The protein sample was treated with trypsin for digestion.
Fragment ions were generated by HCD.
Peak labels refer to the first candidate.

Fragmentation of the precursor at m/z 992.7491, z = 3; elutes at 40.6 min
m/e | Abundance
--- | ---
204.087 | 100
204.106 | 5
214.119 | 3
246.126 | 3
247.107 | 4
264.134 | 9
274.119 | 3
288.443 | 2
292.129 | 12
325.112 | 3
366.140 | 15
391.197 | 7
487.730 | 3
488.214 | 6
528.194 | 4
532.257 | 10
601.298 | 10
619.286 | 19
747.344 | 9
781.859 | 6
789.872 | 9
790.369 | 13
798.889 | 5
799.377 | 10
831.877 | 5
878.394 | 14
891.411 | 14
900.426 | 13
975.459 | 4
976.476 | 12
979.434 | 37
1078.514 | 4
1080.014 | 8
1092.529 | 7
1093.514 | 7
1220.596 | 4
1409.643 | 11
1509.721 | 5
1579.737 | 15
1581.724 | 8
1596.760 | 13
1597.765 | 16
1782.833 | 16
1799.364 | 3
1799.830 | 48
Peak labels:
y4	532.257
y5 +S	619.286
y6 +Q	747.344
y7 +M	878.394
y8 +T	979.434
y9 +I	1092.529
b2 +QY	292.129
b3 +V	391.197
b2-H2O	274.119
b4-NH3	488.214
b5-NH3	601.298
a2	264.134
HexNAc	204.087
HexHexNAc	366.140
Hex2HexNAc	528.194
Y0++	798.889
Y1++	900.426
Y0	1596.760
Y1	1799.830
internal VN	214.119
Y0 isotope	1597.765
Possible peptides: {"QYVN(+1378.48)ITMQSPMER via the M+1 peak": 0.90}
Theoretical neutral mass: 2974.2193 Da
Bond coverage: 8 of 12
Measured neutral mass: 2975.225 Da (M+1 peak)
Residues whose order the peaks leave open: Q1-Y2, P10-R13